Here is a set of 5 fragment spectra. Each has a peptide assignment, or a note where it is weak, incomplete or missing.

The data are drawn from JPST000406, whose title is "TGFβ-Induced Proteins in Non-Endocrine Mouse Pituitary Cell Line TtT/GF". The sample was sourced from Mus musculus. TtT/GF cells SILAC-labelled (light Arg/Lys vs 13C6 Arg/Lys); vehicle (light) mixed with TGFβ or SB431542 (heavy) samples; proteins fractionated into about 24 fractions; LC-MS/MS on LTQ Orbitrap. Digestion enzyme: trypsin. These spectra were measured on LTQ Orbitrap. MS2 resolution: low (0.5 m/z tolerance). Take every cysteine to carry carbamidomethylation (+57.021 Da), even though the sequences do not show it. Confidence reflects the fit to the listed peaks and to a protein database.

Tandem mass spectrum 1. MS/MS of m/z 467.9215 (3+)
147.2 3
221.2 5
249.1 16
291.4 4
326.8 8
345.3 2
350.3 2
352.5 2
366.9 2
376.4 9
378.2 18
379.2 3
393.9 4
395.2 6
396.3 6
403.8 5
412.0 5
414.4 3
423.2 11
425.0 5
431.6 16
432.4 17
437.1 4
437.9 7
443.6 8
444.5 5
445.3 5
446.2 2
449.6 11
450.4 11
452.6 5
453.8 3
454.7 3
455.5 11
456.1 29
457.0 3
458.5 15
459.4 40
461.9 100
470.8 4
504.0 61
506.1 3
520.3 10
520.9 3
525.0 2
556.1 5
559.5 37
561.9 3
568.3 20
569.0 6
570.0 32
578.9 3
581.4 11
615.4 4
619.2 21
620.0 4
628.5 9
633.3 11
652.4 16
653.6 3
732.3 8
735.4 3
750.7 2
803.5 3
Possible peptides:
  EHEPSAVAHVVVK	99%
Error: +1.0 ppm; Share of listed intensity explained: 59%; Measured neutral mass: 1400.743 Da; Residues the ladder does not order: E1-H2, S5-A6, H9-V10
Annotated peaks:
- y1, 147.2
- b2-18, 249.1
- y3, 345.3
- y7^2+, 376.4
- b3-18, 378.2
- b3-18 isotope, 379.2
- b3, 396.3
- y9^2+, 455.5
- p-18^3+, 461.9
- y10^2+, 504.0
- b10-18^2+, 520.3
- y11-18^2+, 559.5
- y11^2+, 568.3
- b11-18^2+, 570.0
- b11^2+, 578.9
- y5, 581.4
- b12-18^2+, 619.2
- b12^2+, 628.5
- b6-18, 633.3
- y6, 652.4
- y6 isotope, 653.6
- b7-18, 732.3

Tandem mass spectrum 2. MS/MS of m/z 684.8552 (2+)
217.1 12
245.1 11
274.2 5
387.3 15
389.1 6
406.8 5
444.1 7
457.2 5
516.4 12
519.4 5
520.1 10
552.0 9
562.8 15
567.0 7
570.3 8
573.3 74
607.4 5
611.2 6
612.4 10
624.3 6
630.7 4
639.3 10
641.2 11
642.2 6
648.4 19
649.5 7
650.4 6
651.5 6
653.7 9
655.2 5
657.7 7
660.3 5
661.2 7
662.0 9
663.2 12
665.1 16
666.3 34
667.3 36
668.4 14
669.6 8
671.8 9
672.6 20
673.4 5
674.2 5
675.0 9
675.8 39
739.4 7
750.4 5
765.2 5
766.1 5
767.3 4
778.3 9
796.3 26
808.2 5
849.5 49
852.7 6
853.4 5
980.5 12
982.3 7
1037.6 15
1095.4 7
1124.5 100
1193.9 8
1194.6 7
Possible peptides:
  MISGMYLGEIVR	90%
Error: +1.3 ppm; Share of listed intensity explained: 53%; Measured neutral mass: 1367.696 Da; Residues the ladder does not order: M1-I2, Y6-L7
Annotated peaks:
- a2, 217.1
- b2, 245.1
- y2, 274.2
- y3, 387.3
- b4, 389.1
- y4, 516.4
- y9^2+, 519.4
- b5, 520.1
- y10^2+, 562.8
- y5, 573.3
- p-18^2+, 675.8
- b7-18, 778.3
- b7, 796.3
- y7, 849.5
- b8, 853.4
- y8, 980.5
- b9, 982.3
- y9, 1037.6
- b10, 1095.4
- y10, 1124.5
- b11, 1194.6

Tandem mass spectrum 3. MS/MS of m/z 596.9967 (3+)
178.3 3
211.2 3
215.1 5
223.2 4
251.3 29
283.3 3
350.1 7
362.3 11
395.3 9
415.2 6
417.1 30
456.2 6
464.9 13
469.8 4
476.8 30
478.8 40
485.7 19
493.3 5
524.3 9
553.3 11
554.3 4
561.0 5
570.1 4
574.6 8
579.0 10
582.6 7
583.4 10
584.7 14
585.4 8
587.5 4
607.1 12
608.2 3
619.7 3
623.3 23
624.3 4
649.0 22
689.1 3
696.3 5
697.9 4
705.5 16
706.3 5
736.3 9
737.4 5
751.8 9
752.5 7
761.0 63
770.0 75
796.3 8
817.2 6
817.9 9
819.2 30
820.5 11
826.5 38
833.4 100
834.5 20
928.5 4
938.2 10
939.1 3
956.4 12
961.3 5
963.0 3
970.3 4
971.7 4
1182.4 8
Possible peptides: unknown
Measured neutral mass: 1787.968 Da

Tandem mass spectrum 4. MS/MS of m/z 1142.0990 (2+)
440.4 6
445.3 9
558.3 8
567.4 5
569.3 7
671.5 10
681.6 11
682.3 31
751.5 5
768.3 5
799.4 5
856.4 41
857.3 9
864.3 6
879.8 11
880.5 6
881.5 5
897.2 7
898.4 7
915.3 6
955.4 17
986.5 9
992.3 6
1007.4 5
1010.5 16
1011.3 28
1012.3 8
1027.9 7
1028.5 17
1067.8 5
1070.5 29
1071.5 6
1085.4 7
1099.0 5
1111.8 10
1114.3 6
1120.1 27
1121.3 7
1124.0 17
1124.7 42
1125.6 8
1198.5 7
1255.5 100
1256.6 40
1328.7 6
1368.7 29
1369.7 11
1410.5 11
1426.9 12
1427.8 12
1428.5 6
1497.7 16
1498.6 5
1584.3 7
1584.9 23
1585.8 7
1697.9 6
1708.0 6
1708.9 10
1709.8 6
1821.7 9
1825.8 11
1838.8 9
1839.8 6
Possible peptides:
  QTLDQLSEIGQDVGQLLSNPK	99%
Error: +3.5 ppm; Share of listed intensity explained: 66%; Measured neutral mass: 2282.183 Da; Residues the ladder does not order: Q1-D4, Q5-L6, S18-K21
Annotated peaks:
- y4, 445.3
- y5, 558.3
- b5-17, 569.3
- y6, 671.5
- b6-17, 682.3
- b7-18, 768.3
- y7, 799.4
- y8, 856.4
- y8 isotope, 857.3
- b8-18, 897.2
- b8, 915.3
- y9, 955.4
- b9-18, 1010.5
- b9-17, 1011.3
- b9-17 isotope, 1012.3
- b9, 1028.5
- y10, 1070.5
- y10 isotope, 1071.5
- b10, 1085.4
- y11, 1198.5
- y12, 1255.5
- y12 isotope, 1256.6
- b12, 1328.7
- y13, 1368.7
- y13 isotope, 1369.7
- y14, 1497.7
- y14 isotope, 1498.6
- y15, 1584.9
- y15 isotope, 1585.8
- b16-18, 1708.0
- b16-17, 1708.9
- b16-17 isotope, 1709.8
- y17, 1825.8
- b17, 1838.8
- b17 isotope, 1839.8

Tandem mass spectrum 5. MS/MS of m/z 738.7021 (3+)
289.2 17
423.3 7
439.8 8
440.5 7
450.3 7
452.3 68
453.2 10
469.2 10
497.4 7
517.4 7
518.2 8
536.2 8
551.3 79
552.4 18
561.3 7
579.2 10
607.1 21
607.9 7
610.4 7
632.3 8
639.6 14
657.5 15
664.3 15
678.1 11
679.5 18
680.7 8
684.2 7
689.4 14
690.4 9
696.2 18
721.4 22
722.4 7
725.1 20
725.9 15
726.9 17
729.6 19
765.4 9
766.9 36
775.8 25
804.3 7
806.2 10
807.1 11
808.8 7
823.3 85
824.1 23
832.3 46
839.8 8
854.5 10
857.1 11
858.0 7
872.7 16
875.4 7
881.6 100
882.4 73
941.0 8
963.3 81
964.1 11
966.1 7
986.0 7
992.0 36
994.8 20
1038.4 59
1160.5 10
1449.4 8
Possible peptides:
  LLQYCETGVQEGATLVYGGR	90%
Error: +2.6 ppm; Share of listed intensity explained: 52%; Measured neutral mass: 2213.084 Da; Residues the ladder does not order: Q3-Y4, E6-A13, G19-R20
Annotated peaks:
- y3, 289.2
- y4, 452.3
- y4 isotope, 453.2
- b4, 518.2
- y5, 551.3
- y5 isotope, 552.4
- y6, 664.3
- b5, 678.1
- y7, 765.4
- b14-18^2+, 766.9
- b14^2+, 775.8
- b15-18^2+, 823.3
- b15^2+, 832.3
- y9-18, 875.4
- b16^2+, 881.6
- b17^2+, 963.3
- b18^2+, 992.0
- y18^2+, 994.8